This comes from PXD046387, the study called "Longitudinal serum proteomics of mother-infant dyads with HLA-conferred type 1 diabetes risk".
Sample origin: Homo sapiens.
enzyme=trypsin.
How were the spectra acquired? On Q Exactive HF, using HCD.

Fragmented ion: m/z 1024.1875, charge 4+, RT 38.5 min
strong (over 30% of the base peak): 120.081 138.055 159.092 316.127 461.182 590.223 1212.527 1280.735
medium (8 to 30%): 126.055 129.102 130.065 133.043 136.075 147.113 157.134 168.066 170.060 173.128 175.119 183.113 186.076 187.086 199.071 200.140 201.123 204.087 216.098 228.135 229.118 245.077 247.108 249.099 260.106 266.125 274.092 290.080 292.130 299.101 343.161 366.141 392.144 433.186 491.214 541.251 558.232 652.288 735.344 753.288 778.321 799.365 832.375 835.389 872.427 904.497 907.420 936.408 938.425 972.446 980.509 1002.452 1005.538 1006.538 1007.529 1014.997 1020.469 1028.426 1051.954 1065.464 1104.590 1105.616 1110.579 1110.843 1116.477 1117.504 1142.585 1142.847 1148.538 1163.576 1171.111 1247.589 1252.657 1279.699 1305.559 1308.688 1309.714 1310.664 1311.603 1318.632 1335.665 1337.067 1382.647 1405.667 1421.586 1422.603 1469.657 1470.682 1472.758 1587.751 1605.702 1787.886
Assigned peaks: 120.081 imm. F; 133.043 imm. C(cam); 136.075 imm. Y; 159.092 imm. W; 175.119 y1; 247.108 a2; 433.186 a3; 461.182 b3; 541.251 int. QFQH; 590.223 b4; 652.288 y5; 735.344 y12^2; 753.288 b5; 799.365 y6; 835.389 y14^2; 907.420 y16^2; 936.408 y7; 1028.426 b7; 1051.954 y18^2; 1065.464 y8; 1116.477 y19^2; 1212.527 y9; 1247.589 y10-64; 1311.603 y10; 1318.632 y11-64; 1337.067 y23^2; 1382.647 y11; 1405.667 y12-64; 1421.586 b10; 1469.657 y12
Hits:
- (pyro)-QYWEYQFQHQPSQEEC(cam)EGSSLSAVFEHFAMM(ox)QR, 70%
- (pyro)-QYWEYQFQHQPSQEEC(cam)EGSSLSAVFEHFAM(ox)MQR, 30%
Species: Homo sapiens